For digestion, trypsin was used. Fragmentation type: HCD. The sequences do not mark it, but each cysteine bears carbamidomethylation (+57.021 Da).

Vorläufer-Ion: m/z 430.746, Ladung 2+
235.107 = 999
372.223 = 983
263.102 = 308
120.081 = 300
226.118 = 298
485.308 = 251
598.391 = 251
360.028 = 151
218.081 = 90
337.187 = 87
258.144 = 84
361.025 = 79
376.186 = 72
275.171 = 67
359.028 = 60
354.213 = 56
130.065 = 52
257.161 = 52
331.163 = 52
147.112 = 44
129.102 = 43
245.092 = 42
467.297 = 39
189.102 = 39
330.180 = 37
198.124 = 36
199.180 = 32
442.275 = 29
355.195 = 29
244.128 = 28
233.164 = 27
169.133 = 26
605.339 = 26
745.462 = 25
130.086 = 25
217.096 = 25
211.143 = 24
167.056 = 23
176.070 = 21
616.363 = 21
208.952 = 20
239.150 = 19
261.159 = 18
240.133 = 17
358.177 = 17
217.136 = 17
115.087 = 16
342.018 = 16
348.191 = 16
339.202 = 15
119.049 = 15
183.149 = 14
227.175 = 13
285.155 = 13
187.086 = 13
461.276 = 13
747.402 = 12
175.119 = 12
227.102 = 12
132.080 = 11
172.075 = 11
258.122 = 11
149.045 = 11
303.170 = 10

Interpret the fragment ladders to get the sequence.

Charge 2+ and m/z 430.746 put the neutral mass of the precursor at 859.477 Da.

From the C-terminus, the y series, with water plus one proton (19.018) as its origin:
y1 147.112: +128.094 = K
y2 275.171: +128.059 = Q
y3 372.223: +97.052 = P
y4 485.308: +113.085 = L/I
y5 598.391: +113.083 = L/I
y6 745.462: +147.071 = F
The last y ion falls 115.02 short of MH+, which corresponds to possibly D

b ions, from the N-terminus, starting at a proton (1.007):
b2 263.102: +262.095 = maybe D + F, or M + M; order not shown
b3 376.186: +113.084 = L/I

The steps fix <115.02>FLLPQK, where a mass stands for residues that they leave open. L stands for leucine or isoleucine, which have the same mass.

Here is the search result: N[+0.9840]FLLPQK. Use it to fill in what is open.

115.02 Da is N[+0.9840], whose residues add up to 115.027.
The peptide's calculated mass is 859.480 Da.

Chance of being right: 0.99
Annotated peaks:
- 147.112: y1+
- 275.171: y2+
- 372.223: y3+
- 485.308: y4+
- 598.391: y5+
- 745.462: y6+
- 263.102: b2+
- 376.186: b3+
- 129.102: y1-H2O+
- 130.086: y1-NH3+
- 257.161: y2-H2O+
- 258.144: y2-NH3+
- 354.213: y3-H2O+
- 355.195: y3-NH3+
- 467.297: y4-H2O+
- 245.092: b2-H2O+
- 358.177: b3-H2O+
- 235.107: a2+
- 348.191: a3+
- 183.149: int LP-CO
- 198.124: int PQ-CO
- 199.180: int LL-CO
- 211.143: int LP
- 226.118: int PQ
- 227.175: int LL
- 233.164: int FL-CO
- 261.159: int FL
- 339.202: int LPQ
- 120.081: imm. F